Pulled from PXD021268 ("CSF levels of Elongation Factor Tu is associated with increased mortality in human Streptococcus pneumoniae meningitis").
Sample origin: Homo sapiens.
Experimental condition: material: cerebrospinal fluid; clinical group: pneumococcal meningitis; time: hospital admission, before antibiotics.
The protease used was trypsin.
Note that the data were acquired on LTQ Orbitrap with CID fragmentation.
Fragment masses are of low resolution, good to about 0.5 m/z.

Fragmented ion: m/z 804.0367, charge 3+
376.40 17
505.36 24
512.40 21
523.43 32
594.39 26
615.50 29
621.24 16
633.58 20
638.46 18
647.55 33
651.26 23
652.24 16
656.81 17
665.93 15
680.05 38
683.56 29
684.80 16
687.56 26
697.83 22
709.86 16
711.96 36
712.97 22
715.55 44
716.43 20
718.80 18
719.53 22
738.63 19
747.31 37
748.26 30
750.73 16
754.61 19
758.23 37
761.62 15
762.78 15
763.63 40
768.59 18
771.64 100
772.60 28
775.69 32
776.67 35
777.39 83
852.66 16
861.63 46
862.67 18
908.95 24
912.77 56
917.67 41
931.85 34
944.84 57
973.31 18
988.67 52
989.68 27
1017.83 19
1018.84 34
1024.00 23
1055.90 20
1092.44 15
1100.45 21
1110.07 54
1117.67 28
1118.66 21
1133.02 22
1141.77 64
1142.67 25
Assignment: KGDTFSC(+57.02)M(+15.99)VGH(+57.02)EALPLAFTQK (confidence 80%); alternatively another sequence or form (confidence 20%)
Observed mass: 2409.088 Da
What each peak is: y(3) 376.40, y(4)-H2O 505.36, y(4) 523.43, y(5) 594.39, b(11)-H2O²⁺ 638.46, b(11)²⁺ 647.55, y(11)²⁺ 656.81, b(12)²⁺ 711.96, b(13)-H2O²⁺ 738.63, b(13)²⁺ 747.31, y(20)³⁺ 761.62, b(15)²⁺ 852.66, b(16)²⁺ 908.95, y(8) 917.67, y(16)²⁺ 931.85, b(17)²⁺ 944.84, y(9) 988.67, y(9)+i 989.68, y(18)²⁺ 1055.90, y(10) 1117.67, y(10)+i 1118.66, y(20)²⁺ 1141.77